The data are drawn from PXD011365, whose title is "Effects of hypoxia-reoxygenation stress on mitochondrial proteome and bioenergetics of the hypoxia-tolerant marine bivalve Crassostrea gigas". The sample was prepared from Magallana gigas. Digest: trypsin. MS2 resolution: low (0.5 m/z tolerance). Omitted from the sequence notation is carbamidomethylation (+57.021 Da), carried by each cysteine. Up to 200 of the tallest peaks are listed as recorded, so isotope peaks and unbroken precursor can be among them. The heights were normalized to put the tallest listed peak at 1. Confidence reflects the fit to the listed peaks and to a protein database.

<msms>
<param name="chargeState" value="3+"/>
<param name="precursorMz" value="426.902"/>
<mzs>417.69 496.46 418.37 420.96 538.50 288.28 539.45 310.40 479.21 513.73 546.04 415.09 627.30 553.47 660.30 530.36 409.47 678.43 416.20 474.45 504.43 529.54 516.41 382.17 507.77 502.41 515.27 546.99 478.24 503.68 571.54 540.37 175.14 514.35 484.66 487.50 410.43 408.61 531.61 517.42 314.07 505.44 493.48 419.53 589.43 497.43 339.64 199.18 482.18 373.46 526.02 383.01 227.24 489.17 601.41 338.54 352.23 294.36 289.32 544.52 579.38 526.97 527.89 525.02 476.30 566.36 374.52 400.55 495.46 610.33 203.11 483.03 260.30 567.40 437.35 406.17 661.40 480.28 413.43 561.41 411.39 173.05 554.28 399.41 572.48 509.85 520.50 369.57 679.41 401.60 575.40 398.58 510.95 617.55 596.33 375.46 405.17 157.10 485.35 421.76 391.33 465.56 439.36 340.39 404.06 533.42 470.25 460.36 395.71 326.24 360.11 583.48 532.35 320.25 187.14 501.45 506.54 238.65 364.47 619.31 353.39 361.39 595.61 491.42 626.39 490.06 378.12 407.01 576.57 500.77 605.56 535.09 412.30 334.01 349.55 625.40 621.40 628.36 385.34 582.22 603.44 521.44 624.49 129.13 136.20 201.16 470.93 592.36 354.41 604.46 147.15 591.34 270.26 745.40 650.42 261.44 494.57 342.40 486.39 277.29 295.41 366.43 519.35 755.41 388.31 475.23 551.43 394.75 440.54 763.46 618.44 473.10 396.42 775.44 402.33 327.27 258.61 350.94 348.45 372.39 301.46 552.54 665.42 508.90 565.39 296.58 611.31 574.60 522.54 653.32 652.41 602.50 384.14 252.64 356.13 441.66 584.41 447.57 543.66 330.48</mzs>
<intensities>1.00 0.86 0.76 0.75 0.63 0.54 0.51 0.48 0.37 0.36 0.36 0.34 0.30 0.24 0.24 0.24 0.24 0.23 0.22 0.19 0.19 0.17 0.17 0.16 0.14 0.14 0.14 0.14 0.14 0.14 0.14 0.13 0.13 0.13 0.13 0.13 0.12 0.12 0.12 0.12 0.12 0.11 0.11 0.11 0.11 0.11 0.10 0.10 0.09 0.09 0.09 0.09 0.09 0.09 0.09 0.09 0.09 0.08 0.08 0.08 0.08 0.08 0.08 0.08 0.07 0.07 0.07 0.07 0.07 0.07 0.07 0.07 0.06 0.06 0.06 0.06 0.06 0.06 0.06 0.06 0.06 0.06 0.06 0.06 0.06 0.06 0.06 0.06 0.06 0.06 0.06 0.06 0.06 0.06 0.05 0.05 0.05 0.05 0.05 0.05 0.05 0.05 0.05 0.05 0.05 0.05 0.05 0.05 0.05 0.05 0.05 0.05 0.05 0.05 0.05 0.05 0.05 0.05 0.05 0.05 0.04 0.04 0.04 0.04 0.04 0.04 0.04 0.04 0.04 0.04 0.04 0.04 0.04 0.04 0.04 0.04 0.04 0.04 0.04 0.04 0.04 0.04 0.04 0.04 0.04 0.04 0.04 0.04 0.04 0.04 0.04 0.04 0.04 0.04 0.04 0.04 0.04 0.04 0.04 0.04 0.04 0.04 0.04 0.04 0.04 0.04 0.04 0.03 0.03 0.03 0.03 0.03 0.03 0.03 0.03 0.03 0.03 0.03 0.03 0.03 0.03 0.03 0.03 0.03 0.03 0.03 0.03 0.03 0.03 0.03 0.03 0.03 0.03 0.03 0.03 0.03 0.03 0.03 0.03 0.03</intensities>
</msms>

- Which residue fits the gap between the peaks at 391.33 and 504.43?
  The interval measures 113.10 and matches leucine or isoleucine (L/I), residue mass 113.08.

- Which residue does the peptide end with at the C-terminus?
  Arginine, symbol R.

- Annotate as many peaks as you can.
  - y1 +R, 175.14
- y2 +I, 288.28
- y4 +VE, 516.41
- y5 +S, 603.44
- y7 +DG, 775.44
- y9^2 +PL, 493.48
- y10^2 +R, 571.54
- b3 +HRP, 391.33
- b4 +L, 504.43
- b5^2 +D, 310.40
- b7 +GS, 763.46
- b9^2 +VE, 496.46
- b5-H2O, 601.41
- p-H2O^3, 420.96
- b5-H2O+i, 602.50

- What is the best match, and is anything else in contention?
  1. HRPLDGSVEIR, 99%

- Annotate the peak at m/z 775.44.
  The peak at m/z 775.44 is assigned to y7, which represents the last 7 residues (DGSVEIR), charge 1+.

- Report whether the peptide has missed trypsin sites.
  Missed cleavages: none.